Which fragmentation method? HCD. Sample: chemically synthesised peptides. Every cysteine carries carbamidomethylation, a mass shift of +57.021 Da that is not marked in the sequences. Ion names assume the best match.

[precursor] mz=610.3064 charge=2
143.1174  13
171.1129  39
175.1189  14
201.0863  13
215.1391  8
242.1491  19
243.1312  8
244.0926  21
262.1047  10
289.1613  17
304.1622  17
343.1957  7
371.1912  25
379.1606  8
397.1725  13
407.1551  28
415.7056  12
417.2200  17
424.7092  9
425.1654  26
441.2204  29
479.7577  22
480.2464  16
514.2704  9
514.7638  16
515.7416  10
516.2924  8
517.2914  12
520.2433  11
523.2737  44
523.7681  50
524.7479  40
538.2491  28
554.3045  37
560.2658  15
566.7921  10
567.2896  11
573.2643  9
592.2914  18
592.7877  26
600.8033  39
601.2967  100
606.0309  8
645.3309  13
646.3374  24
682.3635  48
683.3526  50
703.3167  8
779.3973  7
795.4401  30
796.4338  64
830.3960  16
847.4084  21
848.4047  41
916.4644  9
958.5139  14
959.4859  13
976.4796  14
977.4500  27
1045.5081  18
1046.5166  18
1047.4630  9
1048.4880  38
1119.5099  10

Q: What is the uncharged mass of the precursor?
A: From (m/z − 1.00728) × 2 we get 1218.598 Da.

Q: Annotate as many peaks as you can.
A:
175.12: y1 +R
304.16: y2 +E
441.22: y3 +H
554.30: y4 +L
682.36: y5 +Q
795.44: y6 +I
958.51: y7 +Y
479.76: y7²⁺
523.27: y8²⁺ +S
566.79: y9²⁺ +S
262.10: b3 +SSS
425.17: b4 +Y
538.25: b5 +I
779.40: b7 +QL
916.46: b8 +H
1045.51: b9 +E
514.27: y8-H2O²⁺
514.76: y8-NH3²⁺
244.09: b3-H2O
407.16: b4-H2O
520.24: b5-H2O
397.17: a4
601.30: prec-H2O²⁺
567.29: y9²⁺ isotope
1046.52: b9 isotope

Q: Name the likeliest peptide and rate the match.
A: SSSYIQLHER - confident

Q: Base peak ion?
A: m/z 601.2967: prec-H2O²⁺, the whole peptide after loss of water.